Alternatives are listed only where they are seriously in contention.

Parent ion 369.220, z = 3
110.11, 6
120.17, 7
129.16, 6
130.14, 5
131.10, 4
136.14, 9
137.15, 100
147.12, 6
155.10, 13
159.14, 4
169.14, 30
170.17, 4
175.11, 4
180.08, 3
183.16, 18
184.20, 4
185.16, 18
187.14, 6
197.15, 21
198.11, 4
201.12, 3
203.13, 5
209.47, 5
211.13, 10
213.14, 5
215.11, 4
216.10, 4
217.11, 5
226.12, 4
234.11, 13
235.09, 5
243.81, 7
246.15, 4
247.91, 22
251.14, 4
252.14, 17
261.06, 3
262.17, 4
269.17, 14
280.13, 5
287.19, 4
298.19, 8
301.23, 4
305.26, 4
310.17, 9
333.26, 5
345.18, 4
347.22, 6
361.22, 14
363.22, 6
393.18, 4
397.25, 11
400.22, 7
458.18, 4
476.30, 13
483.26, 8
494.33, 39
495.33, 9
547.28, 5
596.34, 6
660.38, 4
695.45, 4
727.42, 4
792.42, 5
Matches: none found
Measured neutral mass: 1104.638 Da

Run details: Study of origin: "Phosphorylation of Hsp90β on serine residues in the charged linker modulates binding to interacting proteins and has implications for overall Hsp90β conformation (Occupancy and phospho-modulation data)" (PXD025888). The sample derives from Homo sapiens. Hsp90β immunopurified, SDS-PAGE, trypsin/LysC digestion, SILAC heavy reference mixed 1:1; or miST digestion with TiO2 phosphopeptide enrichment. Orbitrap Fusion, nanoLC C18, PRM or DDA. MS/MS acquired on Orbitrap Fusion. Expect fragment mass errors of up to 0.5 m/z.